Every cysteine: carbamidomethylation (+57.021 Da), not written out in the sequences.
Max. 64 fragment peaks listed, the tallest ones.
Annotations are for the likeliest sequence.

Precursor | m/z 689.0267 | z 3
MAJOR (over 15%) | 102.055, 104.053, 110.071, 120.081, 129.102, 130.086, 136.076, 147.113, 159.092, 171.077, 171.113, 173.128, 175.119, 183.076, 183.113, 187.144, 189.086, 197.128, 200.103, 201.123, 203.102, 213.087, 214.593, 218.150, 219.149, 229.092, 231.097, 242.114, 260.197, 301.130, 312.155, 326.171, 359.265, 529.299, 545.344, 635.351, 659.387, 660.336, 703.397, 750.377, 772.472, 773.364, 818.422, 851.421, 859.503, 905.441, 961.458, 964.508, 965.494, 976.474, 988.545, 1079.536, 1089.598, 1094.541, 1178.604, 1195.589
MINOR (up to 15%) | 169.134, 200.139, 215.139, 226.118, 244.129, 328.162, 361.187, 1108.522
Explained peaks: 147.113 y1, 260.197 y2, 359.265 y3, 545.344 y4, 659.387 y5, 772.472 y6, 859.503 y7, 988.545 y8, 1089.598 y9, 818.422 y15 2+, 244.129 b2, 529.299 b5, 660.336 b6, 905.441 b9, 976.474 b10, 129.102 y1-H2O, 130.086 y1-NH3, 226.118 b2-H2O, 102.055 immonium E, 104.053 immonium M, 159.092 immonium W
Shortlist:
- KDSVVMTSGATESINWVIK (confidence 0.99)
Modifications: none | Monoisotopic mass: 2064.0561 Da | Bonds covered: 14 of 18 | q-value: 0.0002 | Residues whose order the peaks leave open: K1-D2, S3-V4, T7-G9

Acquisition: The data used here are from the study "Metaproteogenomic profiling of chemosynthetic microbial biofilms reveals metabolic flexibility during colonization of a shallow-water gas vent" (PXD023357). Recorded for this sample: organism: microbial mat metagenome (Epsilon- and Gammaproteobacteria); material: filamentous microbial biofilm; setting: shallow-water marine gas vent, about 3 m depth; extract: total protein, Laemmli buffer and urea, in-gel trypsin digest; method: label-free nanoLC-MS/MS, C18, Q Exactive HF, data-dependent acquisition. The proteins underwent trypsin digestion.